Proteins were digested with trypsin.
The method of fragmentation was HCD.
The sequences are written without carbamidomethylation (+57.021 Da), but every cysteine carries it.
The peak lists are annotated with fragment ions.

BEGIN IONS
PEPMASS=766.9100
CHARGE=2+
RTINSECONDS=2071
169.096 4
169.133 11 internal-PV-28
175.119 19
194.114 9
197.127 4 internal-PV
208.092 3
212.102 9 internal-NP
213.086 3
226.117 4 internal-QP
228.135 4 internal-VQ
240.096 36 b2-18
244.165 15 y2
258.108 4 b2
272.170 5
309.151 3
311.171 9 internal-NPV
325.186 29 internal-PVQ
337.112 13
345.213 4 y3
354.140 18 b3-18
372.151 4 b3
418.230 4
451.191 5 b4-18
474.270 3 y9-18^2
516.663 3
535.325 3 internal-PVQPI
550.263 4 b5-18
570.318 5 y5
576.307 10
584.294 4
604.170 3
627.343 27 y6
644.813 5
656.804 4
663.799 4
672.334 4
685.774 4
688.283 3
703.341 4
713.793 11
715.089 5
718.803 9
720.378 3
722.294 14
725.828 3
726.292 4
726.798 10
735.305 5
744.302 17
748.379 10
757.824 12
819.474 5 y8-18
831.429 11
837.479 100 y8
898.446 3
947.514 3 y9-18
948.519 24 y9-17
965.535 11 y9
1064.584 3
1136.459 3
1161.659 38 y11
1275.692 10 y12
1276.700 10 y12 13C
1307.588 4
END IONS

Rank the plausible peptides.
(ac)-SQNPVQPIGPQTPK, probability 99%

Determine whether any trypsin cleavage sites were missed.
Zero.